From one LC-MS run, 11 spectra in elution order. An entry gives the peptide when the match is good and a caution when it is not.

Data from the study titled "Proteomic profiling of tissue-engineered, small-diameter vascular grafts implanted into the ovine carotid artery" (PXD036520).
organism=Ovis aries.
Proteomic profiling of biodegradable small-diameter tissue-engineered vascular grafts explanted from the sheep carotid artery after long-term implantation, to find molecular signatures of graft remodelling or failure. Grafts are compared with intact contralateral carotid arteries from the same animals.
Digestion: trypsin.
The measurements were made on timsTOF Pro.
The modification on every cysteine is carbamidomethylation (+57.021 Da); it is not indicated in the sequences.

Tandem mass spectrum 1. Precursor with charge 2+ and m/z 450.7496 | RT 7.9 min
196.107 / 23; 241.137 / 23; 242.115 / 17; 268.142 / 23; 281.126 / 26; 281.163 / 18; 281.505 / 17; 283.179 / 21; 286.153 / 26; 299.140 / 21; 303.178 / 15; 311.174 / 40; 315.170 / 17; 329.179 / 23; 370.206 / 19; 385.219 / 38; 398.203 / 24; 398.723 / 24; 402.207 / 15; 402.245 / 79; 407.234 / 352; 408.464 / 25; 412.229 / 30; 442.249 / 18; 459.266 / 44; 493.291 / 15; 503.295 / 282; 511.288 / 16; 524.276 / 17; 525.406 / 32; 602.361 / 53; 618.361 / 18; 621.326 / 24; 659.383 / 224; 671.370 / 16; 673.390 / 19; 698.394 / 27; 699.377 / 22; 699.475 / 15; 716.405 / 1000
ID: no reliable match

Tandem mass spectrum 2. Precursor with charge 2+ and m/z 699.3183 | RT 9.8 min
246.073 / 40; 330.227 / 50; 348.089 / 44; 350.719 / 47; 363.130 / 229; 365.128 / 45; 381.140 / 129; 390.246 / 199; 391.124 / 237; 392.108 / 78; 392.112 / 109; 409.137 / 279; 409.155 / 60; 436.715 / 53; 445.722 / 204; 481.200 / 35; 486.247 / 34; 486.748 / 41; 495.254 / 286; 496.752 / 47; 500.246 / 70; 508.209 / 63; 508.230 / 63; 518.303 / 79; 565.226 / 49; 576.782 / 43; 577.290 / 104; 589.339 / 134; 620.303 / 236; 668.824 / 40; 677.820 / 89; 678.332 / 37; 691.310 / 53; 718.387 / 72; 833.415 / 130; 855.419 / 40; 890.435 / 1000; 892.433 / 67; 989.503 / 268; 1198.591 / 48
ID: unknown

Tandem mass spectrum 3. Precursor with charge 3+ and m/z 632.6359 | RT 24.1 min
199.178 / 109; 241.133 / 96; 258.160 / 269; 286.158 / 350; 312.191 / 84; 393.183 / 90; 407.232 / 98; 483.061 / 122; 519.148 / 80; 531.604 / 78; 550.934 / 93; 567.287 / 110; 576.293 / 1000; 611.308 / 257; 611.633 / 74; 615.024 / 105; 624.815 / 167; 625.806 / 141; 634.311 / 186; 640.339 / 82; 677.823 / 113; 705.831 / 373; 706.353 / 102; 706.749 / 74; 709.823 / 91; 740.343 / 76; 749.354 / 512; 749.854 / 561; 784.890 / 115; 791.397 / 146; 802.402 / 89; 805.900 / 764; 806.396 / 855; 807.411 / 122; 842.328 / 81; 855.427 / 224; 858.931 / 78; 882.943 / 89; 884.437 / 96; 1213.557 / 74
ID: unknown

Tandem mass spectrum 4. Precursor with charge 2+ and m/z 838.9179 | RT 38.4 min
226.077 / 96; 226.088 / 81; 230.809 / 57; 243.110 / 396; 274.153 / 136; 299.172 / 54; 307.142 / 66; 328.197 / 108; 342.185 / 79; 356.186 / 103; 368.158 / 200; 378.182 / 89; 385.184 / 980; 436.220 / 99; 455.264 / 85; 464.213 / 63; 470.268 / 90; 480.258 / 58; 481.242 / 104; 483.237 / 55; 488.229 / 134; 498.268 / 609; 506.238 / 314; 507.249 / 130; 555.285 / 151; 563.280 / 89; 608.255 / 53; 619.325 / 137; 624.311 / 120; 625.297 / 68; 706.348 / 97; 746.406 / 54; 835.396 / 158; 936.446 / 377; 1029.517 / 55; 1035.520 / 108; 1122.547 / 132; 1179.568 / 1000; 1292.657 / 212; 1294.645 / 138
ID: unidentified

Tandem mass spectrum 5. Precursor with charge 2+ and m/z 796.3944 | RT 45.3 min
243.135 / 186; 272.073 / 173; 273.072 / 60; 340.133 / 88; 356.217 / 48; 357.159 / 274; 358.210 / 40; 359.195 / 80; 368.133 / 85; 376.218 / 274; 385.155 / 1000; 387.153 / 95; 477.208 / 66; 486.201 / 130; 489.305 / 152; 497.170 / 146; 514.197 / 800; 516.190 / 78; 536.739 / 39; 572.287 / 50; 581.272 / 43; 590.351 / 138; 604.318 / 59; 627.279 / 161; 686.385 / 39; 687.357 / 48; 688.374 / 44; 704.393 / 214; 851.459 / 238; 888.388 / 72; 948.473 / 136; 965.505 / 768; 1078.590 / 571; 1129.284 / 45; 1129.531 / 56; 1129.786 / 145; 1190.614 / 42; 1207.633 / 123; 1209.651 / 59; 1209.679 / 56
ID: unknown

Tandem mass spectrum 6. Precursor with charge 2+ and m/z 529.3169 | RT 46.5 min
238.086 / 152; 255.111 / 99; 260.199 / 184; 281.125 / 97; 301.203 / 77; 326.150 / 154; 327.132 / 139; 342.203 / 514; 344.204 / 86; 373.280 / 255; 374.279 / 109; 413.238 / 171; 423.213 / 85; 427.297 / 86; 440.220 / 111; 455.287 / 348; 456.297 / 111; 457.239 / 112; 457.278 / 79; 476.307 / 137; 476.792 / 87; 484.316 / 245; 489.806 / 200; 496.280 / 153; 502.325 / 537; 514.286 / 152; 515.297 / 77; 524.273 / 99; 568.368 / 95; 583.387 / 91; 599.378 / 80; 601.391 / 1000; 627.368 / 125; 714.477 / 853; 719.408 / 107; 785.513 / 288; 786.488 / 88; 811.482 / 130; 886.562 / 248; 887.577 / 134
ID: unknown

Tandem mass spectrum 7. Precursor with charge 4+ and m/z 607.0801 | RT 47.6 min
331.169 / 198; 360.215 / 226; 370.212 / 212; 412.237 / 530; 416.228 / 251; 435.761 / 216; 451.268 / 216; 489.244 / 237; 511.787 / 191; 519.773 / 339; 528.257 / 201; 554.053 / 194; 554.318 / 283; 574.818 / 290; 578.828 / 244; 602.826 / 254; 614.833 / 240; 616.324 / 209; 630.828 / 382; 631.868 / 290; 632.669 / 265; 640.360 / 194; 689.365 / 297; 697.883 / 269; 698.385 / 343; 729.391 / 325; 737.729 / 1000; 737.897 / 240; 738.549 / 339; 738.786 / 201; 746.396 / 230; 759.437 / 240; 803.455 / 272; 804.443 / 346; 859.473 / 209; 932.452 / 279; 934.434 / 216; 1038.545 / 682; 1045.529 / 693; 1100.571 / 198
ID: no peptide assigned

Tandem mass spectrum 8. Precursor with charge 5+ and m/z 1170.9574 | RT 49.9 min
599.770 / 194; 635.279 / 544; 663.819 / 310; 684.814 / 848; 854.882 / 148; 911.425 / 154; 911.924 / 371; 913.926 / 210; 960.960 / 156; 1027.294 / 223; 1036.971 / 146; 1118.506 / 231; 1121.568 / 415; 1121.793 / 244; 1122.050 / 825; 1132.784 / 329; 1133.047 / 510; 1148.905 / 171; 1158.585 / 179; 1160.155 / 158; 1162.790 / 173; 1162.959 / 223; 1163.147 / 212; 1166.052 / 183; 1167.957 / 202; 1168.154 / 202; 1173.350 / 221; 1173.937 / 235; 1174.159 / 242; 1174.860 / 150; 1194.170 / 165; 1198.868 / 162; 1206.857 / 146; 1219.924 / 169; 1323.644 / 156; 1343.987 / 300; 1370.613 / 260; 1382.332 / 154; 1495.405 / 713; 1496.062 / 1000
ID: unidentified

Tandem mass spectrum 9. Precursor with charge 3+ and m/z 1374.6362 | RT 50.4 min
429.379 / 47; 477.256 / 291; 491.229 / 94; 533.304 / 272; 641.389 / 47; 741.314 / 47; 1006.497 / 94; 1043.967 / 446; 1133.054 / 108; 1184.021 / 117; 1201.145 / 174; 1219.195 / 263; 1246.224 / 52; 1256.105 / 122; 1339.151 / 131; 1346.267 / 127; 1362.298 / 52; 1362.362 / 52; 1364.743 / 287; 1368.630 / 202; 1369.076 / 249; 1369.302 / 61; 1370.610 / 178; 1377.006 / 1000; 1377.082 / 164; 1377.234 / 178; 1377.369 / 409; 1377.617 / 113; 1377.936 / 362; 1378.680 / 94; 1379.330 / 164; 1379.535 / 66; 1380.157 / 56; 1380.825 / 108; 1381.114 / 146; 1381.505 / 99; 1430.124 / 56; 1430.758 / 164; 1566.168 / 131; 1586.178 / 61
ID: not identified

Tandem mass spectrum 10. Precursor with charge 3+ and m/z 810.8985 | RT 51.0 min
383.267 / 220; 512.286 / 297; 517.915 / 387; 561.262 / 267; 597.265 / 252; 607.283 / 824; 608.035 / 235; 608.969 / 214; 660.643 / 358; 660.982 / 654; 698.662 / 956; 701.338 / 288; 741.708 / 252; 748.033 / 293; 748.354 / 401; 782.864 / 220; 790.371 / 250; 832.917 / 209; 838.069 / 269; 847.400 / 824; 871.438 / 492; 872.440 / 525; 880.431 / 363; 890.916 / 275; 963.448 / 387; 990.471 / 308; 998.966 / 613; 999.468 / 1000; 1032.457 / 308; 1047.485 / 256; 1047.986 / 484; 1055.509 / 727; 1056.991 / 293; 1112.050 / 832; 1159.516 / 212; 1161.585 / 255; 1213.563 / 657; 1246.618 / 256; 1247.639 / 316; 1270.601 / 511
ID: unknown

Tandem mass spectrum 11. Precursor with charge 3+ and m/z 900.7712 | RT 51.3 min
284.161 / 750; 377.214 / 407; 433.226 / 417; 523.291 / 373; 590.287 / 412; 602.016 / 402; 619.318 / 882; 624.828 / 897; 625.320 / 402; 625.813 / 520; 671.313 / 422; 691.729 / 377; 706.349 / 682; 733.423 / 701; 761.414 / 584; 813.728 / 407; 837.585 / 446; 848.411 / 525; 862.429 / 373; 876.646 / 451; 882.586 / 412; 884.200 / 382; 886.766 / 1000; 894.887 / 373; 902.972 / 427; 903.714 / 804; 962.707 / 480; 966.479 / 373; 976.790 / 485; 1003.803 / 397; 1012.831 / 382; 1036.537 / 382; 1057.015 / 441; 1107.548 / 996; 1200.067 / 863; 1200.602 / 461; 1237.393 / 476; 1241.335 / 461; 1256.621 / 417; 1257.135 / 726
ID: no confident match